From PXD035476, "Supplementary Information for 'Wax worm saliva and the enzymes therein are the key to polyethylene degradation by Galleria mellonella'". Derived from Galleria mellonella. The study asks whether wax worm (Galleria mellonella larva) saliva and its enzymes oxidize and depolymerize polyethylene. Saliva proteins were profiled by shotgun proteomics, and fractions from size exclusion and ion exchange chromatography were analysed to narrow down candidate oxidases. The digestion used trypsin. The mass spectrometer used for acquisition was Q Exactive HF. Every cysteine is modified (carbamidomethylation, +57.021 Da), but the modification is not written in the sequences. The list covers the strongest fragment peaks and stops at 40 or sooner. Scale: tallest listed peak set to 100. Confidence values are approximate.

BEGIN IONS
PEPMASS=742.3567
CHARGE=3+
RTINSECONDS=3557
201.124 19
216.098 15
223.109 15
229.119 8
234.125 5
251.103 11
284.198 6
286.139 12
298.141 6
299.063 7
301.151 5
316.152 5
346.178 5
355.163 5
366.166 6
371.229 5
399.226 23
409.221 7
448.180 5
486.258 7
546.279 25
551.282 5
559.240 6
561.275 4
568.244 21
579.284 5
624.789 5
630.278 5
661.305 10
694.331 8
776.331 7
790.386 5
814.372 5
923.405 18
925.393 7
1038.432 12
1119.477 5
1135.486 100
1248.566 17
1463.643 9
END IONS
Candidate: IGLDISYSQLPDFDDHSFR (0.99)
Backbone bonds with an ion: 10 of 18
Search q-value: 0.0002
Protein match: Carboxypeptidase N subunit 2 (LOC113517648, A0A6J1WYQ5)
Protein's organism: Galleria mellonella
Measured neutral mass: 2224.048 Da
Order not shown by the fragments: I1-L3, I5-Q9, S17-R19
Peak identities:
ion	m/z
internal IS	201.124
internal SQ	216.098
internal SY-CO	223.109
internal LD	229.119
internal SY	251.103
b3	284.198
internal GLD	286.139
internal DIS-H2O	298.141
internal DIS	316.152
a4	371.229
b4	399.226
y3	409.221
y4	546.279
y9-H2O²⁺	559.240
y9²⁺	568.244
y10²⁺	624.789
y5	661.305
y6	776.331
y7	923.405
y8	1038.432
y9	1135.486
y10	1248.566